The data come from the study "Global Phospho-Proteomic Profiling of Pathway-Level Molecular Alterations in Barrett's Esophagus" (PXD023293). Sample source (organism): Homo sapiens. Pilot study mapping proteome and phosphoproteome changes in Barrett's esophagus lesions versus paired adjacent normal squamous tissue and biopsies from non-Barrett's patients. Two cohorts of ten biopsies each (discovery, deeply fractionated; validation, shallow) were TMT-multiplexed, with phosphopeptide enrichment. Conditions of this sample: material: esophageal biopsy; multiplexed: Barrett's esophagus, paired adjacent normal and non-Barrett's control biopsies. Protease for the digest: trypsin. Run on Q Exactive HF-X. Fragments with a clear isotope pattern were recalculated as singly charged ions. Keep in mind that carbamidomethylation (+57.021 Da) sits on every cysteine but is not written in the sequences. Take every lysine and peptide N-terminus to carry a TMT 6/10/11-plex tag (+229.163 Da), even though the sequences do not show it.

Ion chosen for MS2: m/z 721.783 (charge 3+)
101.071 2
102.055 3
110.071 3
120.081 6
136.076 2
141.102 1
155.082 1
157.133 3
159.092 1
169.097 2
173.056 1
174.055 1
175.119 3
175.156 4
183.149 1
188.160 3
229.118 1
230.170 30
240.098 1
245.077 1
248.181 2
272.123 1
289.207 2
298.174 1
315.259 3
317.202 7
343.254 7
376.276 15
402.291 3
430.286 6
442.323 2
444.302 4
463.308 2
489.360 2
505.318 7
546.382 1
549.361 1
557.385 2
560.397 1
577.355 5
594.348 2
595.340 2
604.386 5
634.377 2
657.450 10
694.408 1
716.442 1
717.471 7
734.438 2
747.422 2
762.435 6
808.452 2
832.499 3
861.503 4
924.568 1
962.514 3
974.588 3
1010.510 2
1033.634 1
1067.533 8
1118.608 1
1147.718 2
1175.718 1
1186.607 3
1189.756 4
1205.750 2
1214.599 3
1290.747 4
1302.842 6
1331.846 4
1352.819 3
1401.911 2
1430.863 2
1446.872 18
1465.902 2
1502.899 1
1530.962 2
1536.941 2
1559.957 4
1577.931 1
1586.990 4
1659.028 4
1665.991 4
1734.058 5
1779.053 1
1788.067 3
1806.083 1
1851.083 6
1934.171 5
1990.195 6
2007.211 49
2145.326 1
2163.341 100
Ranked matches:
* SLFGQVLKDIVEK: confident
Elemental formula: C92[13C]12H174N19[15N]3O26
Backbone bonds with an ion: 12 of 12
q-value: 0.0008
Source protein: Cobalamin binding intrinsic factor (CBLIF, P27352)
Location: 197-209
Species: Homo sapiens
Order not shown by the fragments: none
Assignments: 101.071 [Q immonium], 102.055 [E immonium], 120.081 [F immonium], 230.170 [intact tag], 289.207 [a1], 317.202 [b1], 376.276 [y1], 402.291 [a2], 430.286 [b2], 505.318 [y2], 549.361 [a3], 577.355 [b3], 604.386 [y3], 634.377 [b4], 717.471 [y4], 734.438 [a5], 762.435 [b5], 832.499 [y5], 861.503 [b6], 974.588 [b7], 1189.756 [y6], 1302.842 [y7], 1331.846 [b8], 1401.911 [y8], 1446.872 [b9], 1559.957 [b10], 1586.990 [y10], 1659.028 [b11], 1734.058 [y11], 1788.067 [b12], 2163.341 [parent]